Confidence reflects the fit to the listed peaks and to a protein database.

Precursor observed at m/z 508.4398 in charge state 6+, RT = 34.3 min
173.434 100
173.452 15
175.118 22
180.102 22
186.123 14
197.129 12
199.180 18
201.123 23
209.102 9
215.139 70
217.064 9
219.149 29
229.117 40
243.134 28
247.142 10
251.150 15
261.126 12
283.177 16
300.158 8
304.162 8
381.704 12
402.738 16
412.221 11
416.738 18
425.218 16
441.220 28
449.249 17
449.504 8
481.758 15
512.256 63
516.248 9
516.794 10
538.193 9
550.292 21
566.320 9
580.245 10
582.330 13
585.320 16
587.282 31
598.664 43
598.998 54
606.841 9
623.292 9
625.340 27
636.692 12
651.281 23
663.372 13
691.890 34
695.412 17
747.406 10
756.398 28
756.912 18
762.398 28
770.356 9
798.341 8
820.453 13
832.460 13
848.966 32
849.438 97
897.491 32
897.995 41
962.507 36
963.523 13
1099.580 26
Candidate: IM[Oxidation]N[Deamidated]FGAFVEILPGKEGLLHISHIAHER (0.95)
Modified residues: oxidation on M2 and deamidation on N3
Elemental formula: C139H217N37O38S
Bond coverage: 20 of 26
From protein: Polyribonucleotide nucleotidyltransferase (pnp, Q18BI4)
Protein's organism: Clostridioides difficile
Order taken from the database: I1-M2, N3-G5, V8-L11
What each peak is: y7 (849.44), int. EI-28 (215.14), y4 (512.26), y16(3+) isotope (599.00), y16(3+) (598.66), y16(2+) isotope (898.00), int. VE (229.12), y8 (962.51), y12(2+) (691.89), y15(2+) (848.97), y16(2+) (897.49), b6-64 (587.28), int. FV-28 (219.15), y6 (762.40), int. EI (243.13), y3 (441.22), y13(2+) (756.40), y5 (625.34), y9 (1099.58), b6 (651.28), int. IS (201.12), y1 (175.12), y9(2+) (550.29), int. PGK (283.18), y7(2+) (425.22), int. LH (251.15), y8(2+) (481.76), int. GK (186.12), y11(2+) (663.37), y14(2+) (820.45), y6(2+) (381.70), b2-64 (197.13), b2 (261.13), int. PGKE (412.22), int. FV (247.14), y13-18(2+) (747.41), b5 (580.25), b5-64 (516.25), y10(2+) (606.84), y15(3+) (566.32), a7 (770.36), int. AH (209.10), b7 (798.34), int. EGL (300.16), y2 (304.16)

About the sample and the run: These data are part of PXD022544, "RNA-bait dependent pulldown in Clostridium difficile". The sample derives from Clostridioides difficile 630. Experimental condition: strain: 630; material: cell lysate; extract: RNA-bait pull-down eluate (streptavidin beads). Peptides were generated by digestion with trypsin. Spectra were recorded on Orbitrap Fusion using HCD fragmentation.